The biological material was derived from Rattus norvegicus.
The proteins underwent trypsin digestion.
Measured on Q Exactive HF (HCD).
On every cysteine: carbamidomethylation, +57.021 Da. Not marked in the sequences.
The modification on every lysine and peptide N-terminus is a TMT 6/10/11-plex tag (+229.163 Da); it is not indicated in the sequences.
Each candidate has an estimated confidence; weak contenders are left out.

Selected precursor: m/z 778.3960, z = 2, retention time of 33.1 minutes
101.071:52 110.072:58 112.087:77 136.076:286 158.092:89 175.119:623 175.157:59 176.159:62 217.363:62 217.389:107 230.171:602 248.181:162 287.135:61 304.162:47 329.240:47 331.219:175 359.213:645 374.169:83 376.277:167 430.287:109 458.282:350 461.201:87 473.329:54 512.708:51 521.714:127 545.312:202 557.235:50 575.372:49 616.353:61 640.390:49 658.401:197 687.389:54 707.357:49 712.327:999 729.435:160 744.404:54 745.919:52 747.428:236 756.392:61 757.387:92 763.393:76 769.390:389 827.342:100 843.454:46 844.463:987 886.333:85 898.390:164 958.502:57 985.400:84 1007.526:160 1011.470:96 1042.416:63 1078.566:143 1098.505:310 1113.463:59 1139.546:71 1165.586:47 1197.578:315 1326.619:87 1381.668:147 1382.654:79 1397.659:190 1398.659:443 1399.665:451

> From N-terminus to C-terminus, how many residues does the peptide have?
It has 12 residues.

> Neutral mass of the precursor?
Result 1554.777 Da; calc: (m/z − 1.00728) × 2.

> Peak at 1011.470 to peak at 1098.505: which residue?
For a gap of 87.035, the match is serine (S), with residue mass 87.032.

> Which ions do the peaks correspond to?
175.119 → y1 +R
304.162 → y2 +E
712.327 → y6
898.390 → y8 +AD
1011.470 → y9 +L
1098.505 → y10 +S
1197.578 → y11 +V
359.213 → b1 +E
458.282 → b2 +V
545.312 → b3 +S
658.401 → b4 +L
729.435 → b5 +A
844.463 → b6 +D
1007.526 → b7 +Y
1078.566 → b8 +A
1165.586 → b9 +S
1381.668 → b11 +SE
158.092 → y1-NH3
287.135 → y2-NH3
374.169 → y3-NH3
461.201 → y4-NH3
640.390 → b4-H2O
331.219 → a1
430.287 → a2
769.390 → precursor-H2O²⁺
112.087 → imm. R-NH3
136.076 → imm. Y
230.171 → intact tag

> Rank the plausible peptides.
- EVSLADYASSER [near certain]

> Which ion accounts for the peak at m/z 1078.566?
For m/z 1078.566, the assignment is b8: the first 8 residues (EVSLADYA), charge 1+.

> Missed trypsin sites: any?
No missed cleavages.

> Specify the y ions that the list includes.
y1, y2, y6, y8, y9, y10 and y11.